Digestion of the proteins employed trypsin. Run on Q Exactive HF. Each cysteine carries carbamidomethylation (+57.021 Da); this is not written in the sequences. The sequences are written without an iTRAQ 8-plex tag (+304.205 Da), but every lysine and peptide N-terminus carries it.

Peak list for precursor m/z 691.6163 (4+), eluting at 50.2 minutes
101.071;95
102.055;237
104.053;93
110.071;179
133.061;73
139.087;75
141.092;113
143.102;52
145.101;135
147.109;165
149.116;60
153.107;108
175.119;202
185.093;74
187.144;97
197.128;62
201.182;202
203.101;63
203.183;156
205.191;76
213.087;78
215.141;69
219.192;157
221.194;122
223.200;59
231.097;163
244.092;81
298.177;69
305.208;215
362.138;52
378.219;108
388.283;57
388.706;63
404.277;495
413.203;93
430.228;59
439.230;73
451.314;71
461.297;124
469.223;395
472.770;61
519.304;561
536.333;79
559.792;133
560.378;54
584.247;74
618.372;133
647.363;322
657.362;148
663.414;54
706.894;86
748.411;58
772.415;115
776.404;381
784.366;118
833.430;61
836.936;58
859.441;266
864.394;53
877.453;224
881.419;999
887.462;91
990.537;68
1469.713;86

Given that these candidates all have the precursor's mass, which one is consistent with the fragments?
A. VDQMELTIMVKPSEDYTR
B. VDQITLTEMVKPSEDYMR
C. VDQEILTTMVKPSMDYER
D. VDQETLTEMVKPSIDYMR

Candidate D, VDQETLTEMVKPSIDYMR. Counting the matched b and y ions gives 5 for A, 6 for B, 5 for C and 16 for D.

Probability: 99%
Annotation: 101.07 immonium Q, 102.06 immonium E, 104.05 immonium M, 175.12 y1, 185.09 int. PS, 187.14 int. TL-28, 197.13 int. TL-18, 203.10 int. ET-28, 213.09 int. ET-18, 215.14 int. TL, 231.10 int. ET, 244.09 int. DQ, 298.18 int. PSI, 362.14 int. TEM, 404.28 b1, 413.20 int. PSID, 469.22 y3, 519.30 b2, 584.25 y4, 647.36 b3, 657.36 y8^2+, 663.41 int. MVK, 706.89 y9^2+, 748.41 a4, 772.42 y10^2+, 776.40 b4, 784.37 y6, 836.94 y11^2+, 859.44 b5-18, 864.39 y7-17, 877.45 b5, 881.42 y7, 887.46 y12^2+, 990.54 b6